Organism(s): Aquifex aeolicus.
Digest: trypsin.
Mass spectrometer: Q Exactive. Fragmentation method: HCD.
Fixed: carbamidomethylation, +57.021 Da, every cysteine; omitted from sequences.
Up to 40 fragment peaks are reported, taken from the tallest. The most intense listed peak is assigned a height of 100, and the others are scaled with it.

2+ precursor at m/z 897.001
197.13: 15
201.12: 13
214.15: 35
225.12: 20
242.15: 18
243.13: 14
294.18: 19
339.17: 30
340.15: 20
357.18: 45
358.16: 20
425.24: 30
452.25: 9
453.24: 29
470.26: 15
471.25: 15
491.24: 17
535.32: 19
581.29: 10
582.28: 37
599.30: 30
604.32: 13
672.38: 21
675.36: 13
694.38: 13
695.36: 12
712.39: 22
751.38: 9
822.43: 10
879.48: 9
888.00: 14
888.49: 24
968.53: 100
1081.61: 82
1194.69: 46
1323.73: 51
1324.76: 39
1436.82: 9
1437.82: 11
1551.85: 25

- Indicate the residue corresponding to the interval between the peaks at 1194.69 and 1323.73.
  The gap amounts to 129.04; the matching residue is glutamate (E) at residue mass 129.04.

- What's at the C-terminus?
  K = lysine.

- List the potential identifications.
  QLDIEIIAPQHGAIFK
Match confidence: 0.99
Lower-ranked matches: none in contention

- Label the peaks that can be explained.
  968.53	y9
1081.61	y10
1323.73	y12
1194.69	y11
357.18	b3
582.28	b5-NH3
214.15	a2
599.30	b5
339.17	b3-H2O
453.24	b4-NH3
1551.85	y14
888.49	precursor-NH3(2+)
712.39	b6
672.38	y6
225.12	b2-NH3
340.15	b3-NH3
358.16	int(DIE)
294.18	y2
535.32	y5
242.15	b2
491.24	int(PQHGA)
471.25	int(LDIE)
470.26	b4
243.13	int(IE)
604.32	int(PQHGAI)
694.38	b6-H2O
695.36	b6-NH3
1437.82	y13+i
581.29	b5-H2O
1436.82	y13
452.25	b4-H2O
879.48	b8-NH3

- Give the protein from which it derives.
  Metallo-beta-lactamase domain-containing protein (aq_990, O67114), residues 206 to 221.

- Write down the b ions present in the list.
  b2, b3, b4, b5 and b6.

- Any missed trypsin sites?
  None present.

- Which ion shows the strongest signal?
  It is y9 at m/z 968.53: the last 9 residues (APQHGAIFK), charge 1+.